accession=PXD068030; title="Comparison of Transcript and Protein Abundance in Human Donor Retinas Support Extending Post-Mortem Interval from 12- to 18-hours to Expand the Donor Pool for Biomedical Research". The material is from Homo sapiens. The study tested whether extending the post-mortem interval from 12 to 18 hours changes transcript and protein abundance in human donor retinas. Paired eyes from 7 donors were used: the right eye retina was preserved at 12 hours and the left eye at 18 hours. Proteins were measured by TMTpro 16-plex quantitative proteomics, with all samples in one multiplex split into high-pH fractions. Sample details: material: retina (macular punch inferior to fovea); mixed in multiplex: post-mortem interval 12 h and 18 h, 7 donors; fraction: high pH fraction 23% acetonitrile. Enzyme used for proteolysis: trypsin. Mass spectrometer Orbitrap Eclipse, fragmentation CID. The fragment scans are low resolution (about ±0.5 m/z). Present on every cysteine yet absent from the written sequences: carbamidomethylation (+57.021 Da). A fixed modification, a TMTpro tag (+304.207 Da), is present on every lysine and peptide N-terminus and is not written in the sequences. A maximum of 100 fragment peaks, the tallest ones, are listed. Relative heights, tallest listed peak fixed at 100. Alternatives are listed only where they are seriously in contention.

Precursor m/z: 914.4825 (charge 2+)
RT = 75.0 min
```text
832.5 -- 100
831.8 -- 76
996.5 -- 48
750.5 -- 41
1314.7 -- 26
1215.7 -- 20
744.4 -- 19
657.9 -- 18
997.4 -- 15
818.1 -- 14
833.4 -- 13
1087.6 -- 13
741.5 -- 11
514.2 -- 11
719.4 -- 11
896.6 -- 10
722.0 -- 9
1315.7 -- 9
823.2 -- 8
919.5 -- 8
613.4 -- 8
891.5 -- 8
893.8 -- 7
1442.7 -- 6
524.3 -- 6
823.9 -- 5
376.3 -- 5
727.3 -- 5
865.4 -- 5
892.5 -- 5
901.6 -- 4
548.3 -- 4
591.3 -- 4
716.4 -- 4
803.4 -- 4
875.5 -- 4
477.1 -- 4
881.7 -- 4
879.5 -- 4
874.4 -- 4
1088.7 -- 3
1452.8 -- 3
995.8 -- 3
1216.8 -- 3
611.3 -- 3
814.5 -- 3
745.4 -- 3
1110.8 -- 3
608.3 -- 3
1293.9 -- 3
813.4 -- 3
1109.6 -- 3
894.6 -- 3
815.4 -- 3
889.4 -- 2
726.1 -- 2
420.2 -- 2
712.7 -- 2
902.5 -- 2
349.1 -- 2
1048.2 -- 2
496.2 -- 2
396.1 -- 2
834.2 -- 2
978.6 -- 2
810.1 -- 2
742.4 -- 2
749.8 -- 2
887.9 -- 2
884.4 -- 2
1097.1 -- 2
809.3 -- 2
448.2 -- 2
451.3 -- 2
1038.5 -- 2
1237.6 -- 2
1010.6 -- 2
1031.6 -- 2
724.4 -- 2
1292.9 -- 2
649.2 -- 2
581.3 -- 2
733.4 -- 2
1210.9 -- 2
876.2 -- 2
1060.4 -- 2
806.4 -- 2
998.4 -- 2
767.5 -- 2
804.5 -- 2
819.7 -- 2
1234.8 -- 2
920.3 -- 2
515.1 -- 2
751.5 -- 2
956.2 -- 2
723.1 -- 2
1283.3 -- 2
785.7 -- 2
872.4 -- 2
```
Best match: ATNQISPAQVQGYF [99%]
Modifications: only the fixed ones | Chemical formula: C76[13C]7H127N19[15N]2O25 | Backbone bonds with an ion: 9 of 13 | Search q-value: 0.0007 | Protein match: Mitochondrial chaperone BCS1 (BCS1L, Q9Y276) | Location: 387-400 | Organism: Homo sapiens | Measured neutral mass: 1826.950 Da | Specificity: one end was not made by the enzyme | Residues the ladder does not order: T2-N3, P7-A8, G12-F14
Peak labels: {"514.2": "y4", "613.4": "y5", "741.5": "y6", "996.5": "y9", "1109.6": "y10", "1452.8": "y13", "376.3": "b1", "591.3": "b3", "719.4": "b4", "832.5": "b5", "919.5": "b6", "1087.6": "b8", "1215.7": "b9", "1314.7": "b10", "1442.7": "b11", "496.2": "y4-H2O", "814.5": "b5-H2O", "901.6": "b6-H2O", "515.1": "y4 M+1", "742.4": "y6 M+1", "833.4": "b5 M+1", "997.4": "y9 M+1", "1088.7": "b8 M+1", "1216.8": "b9 M+1", "1315.7": "b10 M+1"}